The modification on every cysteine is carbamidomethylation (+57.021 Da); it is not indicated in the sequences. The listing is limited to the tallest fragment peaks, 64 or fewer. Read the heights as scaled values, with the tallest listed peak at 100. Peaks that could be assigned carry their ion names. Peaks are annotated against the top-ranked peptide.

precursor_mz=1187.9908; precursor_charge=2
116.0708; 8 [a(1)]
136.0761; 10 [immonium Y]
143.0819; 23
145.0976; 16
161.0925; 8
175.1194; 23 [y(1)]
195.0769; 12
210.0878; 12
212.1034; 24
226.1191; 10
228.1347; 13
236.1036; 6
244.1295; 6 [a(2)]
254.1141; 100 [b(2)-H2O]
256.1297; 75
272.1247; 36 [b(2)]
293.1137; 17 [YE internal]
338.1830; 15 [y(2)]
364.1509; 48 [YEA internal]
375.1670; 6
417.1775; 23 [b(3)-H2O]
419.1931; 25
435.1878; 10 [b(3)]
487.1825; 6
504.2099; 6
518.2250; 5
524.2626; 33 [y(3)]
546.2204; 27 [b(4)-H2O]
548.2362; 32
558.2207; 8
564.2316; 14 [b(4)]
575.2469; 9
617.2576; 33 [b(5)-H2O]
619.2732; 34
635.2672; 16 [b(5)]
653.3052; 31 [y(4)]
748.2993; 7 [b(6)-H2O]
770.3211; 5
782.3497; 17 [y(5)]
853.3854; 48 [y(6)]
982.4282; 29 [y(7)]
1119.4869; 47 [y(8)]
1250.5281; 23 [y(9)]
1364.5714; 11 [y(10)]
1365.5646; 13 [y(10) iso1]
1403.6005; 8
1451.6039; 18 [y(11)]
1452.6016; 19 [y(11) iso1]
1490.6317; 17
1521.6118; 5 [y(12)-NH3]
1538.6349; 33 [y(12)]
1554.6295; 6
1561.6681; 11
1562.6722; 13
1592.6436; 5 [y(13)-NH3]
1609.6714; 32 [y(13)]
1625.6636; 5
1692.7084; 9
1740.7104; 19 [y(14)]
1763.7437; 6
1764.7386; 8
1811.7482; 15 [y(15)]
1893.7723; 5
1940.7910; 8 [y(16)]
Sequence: [Acetyl]-TQYEAMASSNMHEAEEWYR, probability 99%
Modified residues: acetylation on the N-terminus | Chemical formula: C101H143N27O36S2 | Calculated mass: 2373.9630 Da | Precursor error: +1.7 ppm | Bond coverage: 17 of 18 | Protein: Glial fibrillary acidic protein (GFAP, P14136) | Protein positions: 240-258 | Observed mass: 2373.967 Da

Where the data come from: Sample source (organism): Homo sapiens. Conditions of this sample: clinical group: histologically normal; time: adult; material: spinal cord; extract: SDS-PAGE gel protein fractionation; method: gel fractionation, LTQ Orbitrap Elite; fraction: 14. The protease used was trypsin. Fragmented using HCD.